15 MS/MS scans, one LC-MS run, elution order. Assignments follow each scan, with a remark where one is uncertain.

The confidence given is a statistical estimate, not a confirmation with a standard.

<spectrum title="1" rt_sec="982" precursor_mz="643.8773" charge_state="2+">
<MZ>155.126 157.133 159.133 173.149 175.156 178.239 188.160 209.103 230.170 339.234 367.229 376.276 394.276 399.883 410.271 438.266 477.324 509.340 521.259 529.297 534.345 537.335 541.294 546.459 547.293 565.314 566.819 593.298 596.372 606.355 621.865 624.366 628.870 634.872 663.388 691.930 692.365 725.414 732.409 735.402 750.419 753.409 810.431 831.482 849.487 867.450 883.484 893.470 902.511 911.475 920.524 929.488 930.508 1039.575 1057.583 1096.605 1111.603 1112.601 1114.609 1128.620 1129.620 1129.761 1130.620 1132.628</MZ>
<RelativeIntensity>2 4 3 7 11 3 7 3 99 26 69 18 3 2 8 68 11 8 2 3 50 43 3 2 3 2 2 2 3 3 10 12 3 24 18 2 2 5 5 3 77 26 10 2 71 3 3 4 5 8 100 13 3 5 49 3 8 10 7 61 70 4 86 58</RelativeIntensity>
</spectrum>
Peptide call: (tmt)-HAVSEGTK(tmt), 99%
Monoisotopic mass: 1285.7396 Da
Precursor mass error: +0.4 ppm
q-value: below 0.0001
Peak assignments: {"230.17": "cleaved tag", "339.23": "a1", "367.23": "b1", "376.28": "y1", "410.27": "a2", "438.27": "b2", "477.32": "y2", "509.34": "a3", "534.35": "y3", "537.34": "b3", "596.37": "a4", "606.36": "b4-H2O", "624.37": "b4", "634.87": "p-H2O^2", "663.39": "y4", "725.41": "a5", "732.41": "y5-H2O", "735.40": "b5-H2O", "750.42": "y5", "753.41": "b5", "810.43": "b6", "831.48": "y6-H2O", "849.49": "y6", "883.48": "a7", "893.47": "b7-H2O", "902.51": "y7-H2O", "911.48": "b7", "920.52": "y7"}

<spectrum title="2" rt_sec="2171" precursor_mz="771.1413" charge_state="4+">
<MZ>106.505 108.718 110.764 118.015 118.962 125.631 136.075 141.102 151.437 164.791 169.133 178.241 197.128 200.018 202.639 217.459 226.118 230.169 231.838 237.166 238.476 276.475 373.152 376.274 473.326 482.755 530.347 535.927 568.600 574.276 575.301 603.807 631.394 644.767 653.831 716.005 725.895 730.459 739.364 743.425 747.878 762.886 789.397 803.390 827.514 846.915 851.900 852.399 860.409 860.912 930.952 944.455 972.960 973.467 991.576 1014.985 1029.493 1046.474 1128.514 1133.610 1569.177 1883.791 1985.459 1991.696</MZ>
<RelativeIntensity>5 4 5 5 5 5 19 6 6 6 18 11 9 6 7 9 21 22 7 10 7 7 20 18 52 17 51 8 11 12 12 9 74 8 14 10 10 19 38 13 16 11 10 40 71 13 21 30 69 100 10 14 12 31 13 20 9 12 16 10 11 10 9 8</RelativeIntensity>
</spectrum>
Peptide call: (tmt)-REQGYTPSGTGNQNPAGM(ox)YPVTGPK(tmt), 99%
Monoisotopic mass: 3080.5391 Da
Precursor mass error: -1.0 ppm
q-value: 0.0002
Organism: Felis catus
Peak assignments: {"136.08": "Y immonium", "169.13": "int. PV-CO", "197.13": "int. PV", "226.12": "int. PAG", "230.17": "cleaved tag", "237.17": "y2^2", "373.15": "int. PAGM(ox)", "376.27": "y1", "473.33": "y2", "482.76": "b6^2", "530.35": "y3", "631.39": "y4", "653.83": "b10^2", "730.46": "y5", "739.36": "b12^2", "803.39": "b13^2", "827.51": "y6", "851.90": "b14-NH3^2", "852.40": "b14-NH3^2 isotope", "860.41": "b14^2", "860.91": "b14^2 isotope", "944.46": "b16^2", "972.96": "b17^2", "1046.47": "b18^2"}

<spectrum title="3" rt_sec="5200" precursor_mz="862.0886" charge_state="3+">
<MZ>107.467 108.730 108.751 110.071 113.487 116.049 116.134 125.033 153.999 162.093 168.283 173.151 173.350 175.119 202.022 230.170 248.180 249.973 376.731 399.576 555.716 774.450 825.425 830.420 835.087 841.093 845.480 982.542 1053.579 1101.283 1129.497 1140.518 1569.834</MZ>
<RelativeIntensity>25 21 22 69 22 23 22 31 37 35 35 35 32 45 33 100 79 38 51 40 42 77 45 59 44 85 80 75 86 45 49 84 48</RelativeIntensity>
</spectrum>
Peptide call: (tmt)-TVYGGGC(cam)SEMLM(ox)AHAVTQLASR, 45%; else (tmt)-TVYGGGC(cam)SEM(ox)LMAHAVTQLASR, 45%
Localization is not certain.
Organism: Felis catus
Peak assignments, assuming the first: {"110.07": "H immonium", "175.12": "y1", "230.17": "cleaved tag", "774.45": "y7", "845.48": "y8", "982.54": "y9", "1053.58": "y10", "1140.52": "b9"}

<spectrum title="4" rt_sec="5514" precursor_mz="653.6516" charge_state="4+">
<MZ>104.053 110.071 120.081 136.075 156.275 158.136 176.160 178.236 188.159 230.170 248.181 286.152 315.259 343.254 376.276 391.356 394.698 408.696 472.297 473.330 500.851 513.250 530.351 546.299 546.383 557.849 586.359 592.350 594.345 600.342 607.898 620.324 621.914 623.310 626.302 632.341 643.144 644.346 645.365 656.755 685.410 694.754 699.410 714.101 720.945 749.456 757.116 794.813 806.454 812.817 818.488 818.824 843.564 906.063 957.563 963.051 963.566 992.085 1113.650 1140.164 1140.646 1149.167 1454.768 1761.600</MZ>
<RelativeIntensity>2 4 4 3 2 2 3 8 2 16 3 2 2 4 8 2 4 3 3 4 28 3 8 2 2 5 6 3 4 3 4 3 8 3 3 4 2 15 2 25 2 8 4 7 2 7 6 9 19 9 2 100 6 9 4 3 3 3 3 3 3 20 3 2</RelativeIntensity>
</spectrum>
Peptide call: (tmt)-LEGDLK(tmt)GPEVDLK(tmt)GPK(tmt), 99%
Monoisotopic mass: 2610.5768 Da
Precursor mass error: +0.2 ppm
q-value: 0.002
Organism: Felis catus
Peak assignments: {"230.17": "cleaved tag", "315.26": "a1", "343.25": "b1", "376.28": "y1", "472.30": "b2", "473.33": "y2", "500.85": "y5^2", "530.35": "y3", "557.85": "b6^2", "586.36": "b7^2", "607.90": "y7^2", "644.35": "b4", "656.76": "y12^3", "694.75": "b13^3", "699.41": "b9^2", "714.10": "y14^3", "720.95": "y9^2", "749.46": "y10^2", "757.12": "y15^3", "806.45": "b11^2"}

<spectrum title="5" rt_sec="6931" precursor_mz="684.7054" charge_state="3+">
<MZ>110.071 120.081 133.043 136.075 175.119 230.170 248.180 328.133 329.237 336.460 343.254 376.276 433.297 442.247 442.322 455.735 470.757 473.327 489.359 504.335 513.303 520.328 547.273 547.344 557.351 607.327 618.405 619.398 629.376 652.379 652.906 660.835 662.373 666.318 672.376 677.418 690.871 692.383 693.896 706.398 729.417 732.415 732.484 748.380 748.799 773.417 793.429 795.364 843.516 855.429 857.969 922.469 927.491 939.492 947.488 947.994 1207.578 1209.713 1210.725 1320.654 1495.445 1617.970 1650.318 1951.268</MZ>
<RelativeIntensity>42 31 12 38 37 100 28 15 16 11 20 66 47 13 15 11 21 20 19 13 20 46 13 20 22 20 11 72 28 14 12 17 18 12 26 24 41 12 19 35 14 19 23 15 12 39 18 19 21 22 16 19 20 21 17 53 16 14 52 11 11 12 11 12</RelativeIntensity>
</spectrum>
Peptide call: (tmt)-IVDDLK(tmt)DEAEQYR, 99%
Monoisotopic mass: 2051.0941 Da
Precursor mass error: +0.1 ppm
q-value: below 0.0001
Organism: Felis catus
Peak assignments: {"136.08": "Y immonium", "175.12": "y1", "230.17": "cleaved tag", "343.25": "b1", "442.32": "b2", "557.35": "b3", "629.38": "b7^2", "666.32": "y5", "672.38": "b4", "690.87": "y9^2", "693.90": "b8^2", "729.42": "b9^2", "748.38": "y10^2", "795.36": "y6", "855.43": "y12^2", "857.97": "b11^2", "939.49": "b12^2"}

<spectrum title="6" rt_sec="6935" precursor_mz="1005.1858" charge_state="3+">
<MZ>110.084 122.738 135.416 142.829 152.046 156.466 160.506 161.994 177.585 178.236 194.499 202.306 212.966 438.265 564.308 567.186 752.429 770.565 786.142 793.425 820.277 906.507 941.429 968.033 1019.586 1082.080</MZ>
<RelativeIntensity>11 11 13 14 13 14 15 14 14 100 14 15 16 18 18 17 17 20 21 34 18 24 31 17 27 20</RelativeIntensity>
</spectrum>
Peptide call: (tmt)-AHDGGIYAISWSPDGTHLLSASGDK(tmt), 60%; else something unlisted, 40%
Peak assignments: {"438.27": "b2", "564.31": "b9^2", "793.43": "y6", "906.51": "y7", "1019.59": "y8"}

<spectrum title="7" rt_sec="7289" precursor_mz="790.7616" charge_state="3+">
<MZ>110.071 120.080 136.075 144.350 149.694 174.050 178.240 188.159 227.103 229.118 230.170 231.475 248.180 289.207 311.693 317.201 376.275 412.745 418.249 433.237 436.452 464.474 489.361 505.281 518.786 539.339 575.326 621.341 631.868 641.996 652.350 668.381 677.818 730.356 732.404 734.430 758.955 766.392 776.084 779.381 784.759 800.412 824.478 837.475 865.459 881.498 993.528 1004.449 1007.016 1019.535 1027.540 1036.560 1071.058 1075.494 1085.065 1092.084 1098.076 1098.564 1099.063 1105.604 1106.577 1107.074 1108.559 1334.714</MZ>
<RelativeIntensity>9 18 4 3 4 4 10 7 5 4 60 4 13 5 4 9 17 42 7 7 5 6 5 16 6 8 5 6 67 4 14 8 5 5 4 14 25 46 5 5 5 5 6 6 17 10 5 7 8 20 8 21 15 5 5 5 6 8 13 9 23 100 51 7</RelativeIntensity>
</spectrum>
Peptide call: (tmt)-STSFNVQDLLPDREYK(tmt), 99%
Monoisotopic mass: 2369.2633 Da
Precursor mass error: -0.1 ppm
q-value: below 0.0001
Organism: Felis catus
Peak assignments: {"120.08": "F immonium", "136.08": "Y immonium", "229.12": "int. DL", "230.17": "cleaved tag", "289.21": "a1", "317.20": "b1", "376.28": "y1", "412.75": "y4^2", "418.25": "b2", "505.28": "b3", "518.79": "y6^2", "539.34": "y2", "575.33": "y7^2", "631.87": "y8^2", "652.35": "b4", "668.38": "y3", "766.39": "b5", "784.76": "p-H2O^3", "824.48": "y4", "865.46": "b6", "993.53": "b7", "1019.54": "y6-NH3", "1027.54": "y15^2", "1036.56": "y6", "1334.71": "b10"}
Likely also present: (tmt)-YVELFLNSTAGASGGAYEHR (3+, m/z 791.07): b3 621.34, b4 734.43, b5 881.50, y10 1004.45, y11 1075.49

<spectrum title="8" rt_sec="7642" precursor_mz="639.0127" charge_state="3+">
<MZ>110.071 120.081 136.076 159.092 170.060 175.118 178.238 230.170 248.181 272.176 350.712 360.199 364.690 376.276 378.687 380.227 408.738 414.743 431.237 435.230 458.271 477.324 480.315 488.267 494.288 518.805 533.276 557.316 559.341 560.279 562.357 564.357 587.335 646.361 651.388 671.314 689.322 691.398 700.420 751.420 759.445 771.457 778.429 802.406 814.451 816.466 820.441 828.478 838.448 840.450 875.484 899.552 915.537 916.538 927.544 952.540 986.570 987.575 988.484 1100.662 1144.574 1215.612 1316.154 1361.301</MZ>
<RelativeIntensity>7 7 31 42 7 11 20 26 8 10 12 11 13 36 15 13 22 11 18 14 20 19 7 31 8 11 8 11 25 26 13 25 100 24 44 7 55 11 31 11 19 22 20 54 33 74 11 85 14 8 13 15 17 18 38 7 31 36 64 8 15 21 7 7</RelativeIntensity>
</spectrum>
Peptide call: (tmt)-GSNVIAGVWLEEAGQR, 99%
Monoisotopic mass: 1914.0162 Da
Precursor mass error: +0.0 ppm
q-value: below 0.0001
Organism: Felis catus
Peak assignments: {"159.09": "W immonium", "175.12": "y1", "230.17": "cleaved tag", "360.20": "y3", "431.24": "y4", "488.27": "b3", "559.34": "a4", "560.28": "y5", "587.34": "b4", "671.31": "y6-H2O", "689.32": "y6", "700.42": "b5", "771.46": "b6", "802.41": "y7", "828.48": "b7", "899.55": "a8", "927.54": "b8", "988.48": "y8", "1144.57": "y10", "1215.61": "y11"}
Likely also present: (tmt)-ESSIIGVALYSSTK(tmt) (3+, m/z 638.37): y1 376.28, y2 477.32, b3 533.28, y3 564.36, b4 646.36, y4 651.39, b5 759.45, y5 814.45, b6 816.47, b7 915.54, b8 986.57

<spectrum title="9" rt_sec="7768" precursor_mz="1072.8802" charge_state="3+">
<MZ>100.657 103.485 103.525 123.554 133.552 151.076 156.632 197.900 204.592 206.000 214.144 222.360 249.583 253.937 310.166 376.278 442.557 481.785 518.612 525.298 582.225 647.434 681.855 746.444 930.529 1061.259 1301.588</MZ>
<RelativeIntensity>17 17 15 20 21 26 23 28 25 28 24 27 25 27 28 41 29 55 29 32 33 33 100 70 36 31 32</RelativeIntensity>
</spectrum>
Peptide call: (tmt)-AHSPILNMEGTMIGTVTSGC(cam)PSPC(cam)LK(tmt), 60%; else something unlisted, 40%
Peak assignments: {"376.28": "y1", "481.79": "b7^2", "525.30": "b3", "681.86": "b11-H2O^2", "746.44": "y4", "930.53": "y6"}

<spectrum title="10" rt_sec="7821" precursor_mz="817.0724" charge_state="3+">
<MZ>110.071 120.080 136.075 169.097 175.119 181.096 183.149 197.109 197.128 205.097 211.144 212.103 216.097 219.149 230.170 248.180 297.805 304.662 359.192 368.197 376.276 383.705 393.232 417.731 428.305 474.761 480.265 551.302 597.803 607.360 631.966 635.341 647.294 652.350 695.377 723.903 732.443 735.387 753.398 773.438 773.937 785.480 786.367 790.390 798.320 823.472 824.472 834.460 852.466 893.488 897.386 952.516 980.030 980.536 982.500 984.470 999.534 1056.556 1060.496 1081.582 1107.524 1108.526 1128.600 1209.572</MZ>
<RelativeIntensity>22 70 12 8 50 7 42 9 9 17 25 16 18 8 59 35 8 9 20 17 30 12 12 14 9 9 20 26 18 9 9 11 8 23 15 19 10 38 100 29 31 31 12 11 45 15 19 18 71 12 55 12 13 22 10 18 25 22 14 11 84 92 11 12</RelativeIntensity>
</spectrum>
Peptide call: (tmt)-YSATTVFGANTPIVSC(cam)NFDR, 99%
Monoisotopic mass: 2448.1946 Da
Precursor mass error: +0.3 ppm
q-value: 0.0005
Organism: Felis catus
Peak assignments: {"120.08": "F immonium", "136.08": "Y immonium", "175.12": "y1", "183.15": "int. PI-CO", "205.10": "int. FG", "211.14": "int. PI", "216.10": "int. NT", "230.17": "cleaved tag", "393.23": "b1", "480.27": "b2", "551.30": "b3", "652.35": "b4", "735.39": "b5-H2O", "753.40": "b5", "798.32": "y6", "824.47": "a6", "834.46": "b6-H2O", "852.47": "b6", "897.39": "y7", "999.53": "b7", "1056.56": "b8", "1107.52": "y9", "1108.53": "y9 isotope"}

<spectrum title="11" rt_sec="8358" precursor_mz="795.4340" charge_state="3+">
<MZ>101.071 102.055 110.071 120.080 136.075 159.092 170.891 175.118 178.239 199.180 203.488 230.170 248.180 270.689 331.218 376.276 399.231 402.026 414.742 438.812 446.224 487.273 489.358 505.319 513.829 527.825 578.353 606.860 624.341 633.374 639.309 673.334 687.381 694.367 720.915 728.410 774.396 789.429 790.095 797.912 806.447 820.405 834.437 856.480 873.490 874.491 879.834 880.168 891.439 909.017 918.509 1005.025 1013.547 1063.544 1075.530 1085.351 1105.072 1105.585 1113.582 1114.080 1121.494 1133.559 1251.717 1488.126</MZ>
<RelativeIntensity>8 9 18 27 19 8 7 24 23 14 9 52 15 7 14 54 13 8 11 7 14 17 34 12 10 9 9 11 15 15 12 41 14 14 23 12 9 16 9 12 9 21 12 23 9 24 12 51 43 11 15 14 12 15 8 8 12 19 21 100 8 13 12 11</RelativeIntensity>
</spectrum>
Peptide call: (tmt)-EQADFAIEALAK(tmt)ATYER, 50%; else (tmt)-EQADFALEALAK(tmt)ATYER, 50%
The I/L forms fit the peaks equally well.
Peak assignments, assuming the first: {"101.07": "Q immonium", "102.06": "E immonium", "120.08": "F immonium", "136.08": "Y immonium", "175.12": "y1", "230.17": "cleaved tag", "331.22": "a1", "487.27": "b2", "639.31": "y5", "673.33": "b4", "789.43": "p-H2O^3", "820.41": "b5", "856.48": "y13^2", "873.49": "b12^2", "891.44": "b6", "909.02": "b13^2", "1005.03": "y16-NH3^2", "1013.55": "y16^2", "1105.59": "b16^2", "1133.56": "b8", "1251.72": "y9"}

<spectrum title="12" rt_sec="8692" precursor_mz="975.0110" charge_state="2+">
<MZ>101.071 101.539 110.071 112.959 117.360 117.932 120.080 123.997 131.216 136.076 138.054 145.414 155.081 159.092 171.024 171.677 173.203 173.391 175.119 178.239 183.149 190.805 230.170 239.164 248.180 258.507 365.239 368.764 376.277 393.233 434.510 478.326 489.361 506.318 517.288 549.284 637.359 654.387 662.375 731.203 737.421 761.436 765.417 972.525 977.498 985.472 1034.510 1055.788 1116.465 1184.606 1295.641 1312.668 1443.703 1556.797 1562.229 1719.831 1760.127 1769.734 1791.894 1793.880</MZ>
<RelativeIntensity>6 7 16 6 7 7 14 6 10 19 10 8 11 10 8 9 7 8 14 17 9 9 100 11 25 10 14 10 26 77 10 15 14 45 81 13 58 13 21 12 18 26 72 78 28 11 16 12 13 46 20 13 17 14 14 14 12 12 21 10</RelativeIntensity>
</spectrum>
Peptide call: (tmt)-YIMQPDGLAVDWVGR, 99%
Monoisotopic mass: 1948.0080 Da
Precursor mass error: -0.3 ppm
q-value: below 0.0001
Organism: Felis catus
Peak assignments: {"101.07": "Q immonium", "136.08": "Y immonium", "159.09": "W immonium", "175.12": "y1", "230.17": "cleaved tag", "365.24": "a1", "393.23": "b1", "478.33": "a2", "506.32": "b2", "517.29": "y4", "637.36": "b3", "737.42": "a4", "765.42": "b4", "972.53": "y9", "977.50": "b6", "1034.51": "b7", "1184.61": "y11", "1295.64": "y12-NH3", "1312.67": "y12", "1443.70": "y13", "1556.80": "y14"}

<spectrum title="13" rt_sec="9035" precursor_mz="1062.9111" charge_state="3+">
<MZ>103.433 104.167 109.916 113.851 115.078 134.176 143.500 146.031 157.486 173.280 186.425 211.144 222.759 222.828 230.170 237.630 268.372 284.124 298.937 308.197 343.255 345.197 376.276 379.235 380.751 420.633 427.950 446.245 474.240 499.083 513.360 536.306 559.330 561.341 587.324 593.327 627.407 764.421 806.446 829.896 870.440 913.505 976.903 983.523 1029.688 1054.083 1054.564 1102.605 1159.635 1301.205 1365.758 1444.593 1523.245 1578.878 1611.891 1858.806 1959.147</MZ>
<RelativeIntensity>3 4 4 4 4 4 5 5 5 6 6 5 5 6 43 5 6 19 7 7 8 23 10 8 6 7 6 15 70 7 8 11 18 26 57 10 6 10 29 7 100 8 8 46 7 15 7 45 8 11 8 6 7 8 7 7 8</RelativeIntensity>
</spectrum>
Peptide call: (tmt)-DELPADLPPLAVDFVEDK(tmt)EVC(cam)K(tmt), 99%
Monoisotopic mass: 3185.7139 Da
Precursor mass error: -0.7 ppm
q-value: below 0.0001
Organism: Felis catus
Peak assignments: {"211.14": "int. LP", "230.17": "cleaved tag", "284.12": "int. PAD", "308.20": "int. LPP", "345.20": "b1", "376.28": "y1", "379.24": "int. PPLA", "446.25": "a2", "474.24": "b2", "536.31": "y2", "559.33": "a3", "561.34": "y5^2", "587.32": "b3", "593.33": "int. PPLAVD", "764.42": "y4", "806.45": "y9^2", "870.44": "b6", "983.52": "b7", "1054.08": "y14^2", "1102.61": "y15^2", "1611.89": "y9"}

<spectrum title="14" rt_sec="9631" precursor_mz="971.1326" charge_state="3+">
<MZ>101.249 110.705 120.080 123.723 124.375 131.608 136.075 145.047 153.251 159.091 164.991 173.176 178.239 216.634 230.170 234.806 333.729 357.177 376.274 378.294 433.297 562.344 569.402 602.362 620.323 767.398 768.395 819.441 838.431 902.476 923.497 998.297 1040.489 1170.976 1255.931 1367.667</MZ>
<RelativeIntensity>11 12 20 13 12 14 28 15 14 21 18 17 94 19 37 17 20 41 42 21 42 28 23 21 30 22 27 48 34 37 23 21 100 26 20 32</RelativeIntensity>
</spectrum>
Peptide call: (tmt)-EFNFASDVLDYWTQM(ox)EQEGK(tmt), 90%
Monoisotopic mass: 2910.3788 Da
Precursor mass error: -1.0 ppm
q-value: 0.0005
Organism: Felis catus
Peak assignments: {"120.08": "F immonium", "136.08": "Y immonium", "159.09": "W immonium", "230.17": "cleaved tag", "376.27": "y1", "433.30": "y2", "562.34": "y3", "620.32": "b3", "767.40": "b4", "819.44": "y5", "838.43": "b5", "902.48": "y6-CH4SO", "1040.49": "b7", "1367.67": "b10"}

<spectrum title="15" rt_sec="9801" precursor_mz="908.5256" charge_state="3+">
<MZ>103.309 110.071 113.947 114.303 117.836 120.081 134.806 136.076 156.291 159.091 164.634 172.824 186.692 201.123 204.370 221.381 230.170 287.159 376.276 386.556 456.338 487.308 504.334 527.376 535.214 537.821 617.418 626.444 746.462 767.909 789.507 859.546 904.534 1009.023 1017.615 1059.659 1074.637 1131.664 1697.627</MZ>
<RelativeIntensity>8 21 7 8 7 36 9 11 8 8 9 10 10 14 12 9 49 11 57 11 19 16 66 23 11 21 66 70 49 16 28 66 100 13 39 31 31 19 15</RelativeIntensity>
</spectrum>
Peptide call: (tmt)-IIAVYDLGGGTFDISILEIQK(tmt), 99%
Monoisotopic mass: 2722.5563 Da
Precursor mass error: -0.5 ppm
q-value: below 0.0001
Organism: Felis catus
Peak assignments: {"120.08": "F immonium", "136.08": "Y immonium", "201.12": "int. IS", "230.17": "cleaved tag", "376.28": "y1", "456.34": "b2", "487.31": "y2-NH3", "504.33": "y2", "527.38": "b3", "617.42": "y3", "626.44": "b4", "746.46": "y4", "789.51": "b5", "859.55": "y5", "904.53": "b6", "1017.62": "b7", "1059.66": "y7", "1074.64": "b8", "1131.66": "b9"}

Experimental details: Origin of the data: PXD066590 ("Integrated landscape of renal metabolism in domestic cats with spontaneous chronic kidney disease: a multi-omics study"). Species: Felis catus. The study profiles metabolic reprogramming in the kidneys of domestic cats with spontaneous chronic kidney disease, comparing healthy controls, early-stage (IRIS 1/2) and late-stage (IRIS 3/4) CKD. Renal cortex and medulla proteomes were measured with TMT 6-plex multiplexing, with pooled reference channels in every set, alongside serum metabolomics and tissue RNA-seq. Sample details: material: kidney medulla. Enzyme used for proteolysis: trypsin. Measured on Orbitrap Fusion Lumos.